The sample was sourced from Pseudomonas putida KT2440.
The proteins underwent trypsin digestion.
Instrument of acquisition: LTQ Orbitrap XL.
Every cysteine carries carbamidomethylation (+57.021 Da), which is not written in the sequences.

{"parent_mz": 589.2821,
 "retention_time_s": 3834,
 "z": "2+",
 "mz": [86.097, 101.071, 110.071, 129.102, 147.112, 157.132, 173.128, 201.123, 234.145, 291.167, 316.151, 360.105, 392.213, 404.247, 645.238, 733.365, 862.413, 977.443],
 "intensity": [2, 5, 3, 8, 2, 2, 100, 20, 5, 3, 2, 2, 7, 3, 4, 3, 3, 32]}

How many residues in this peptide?
11 residues long.

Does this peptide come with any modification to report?
No modification to report.

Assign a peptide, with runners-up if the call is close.
TVDEDVDAVSK 99%

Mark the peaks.
173.128: a2+, 977.443: y9+, 201.123: b2+, 129.102: y1-H2O+, 234.145: y2+, 862.413: y8+, 404.247: y4+, 733.365: y7+, 147.112: y1+, 316.151: b3+, 360.105: internal-DED

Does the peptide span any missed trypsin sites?
Zero.

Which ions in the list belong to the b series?
b2 and b3.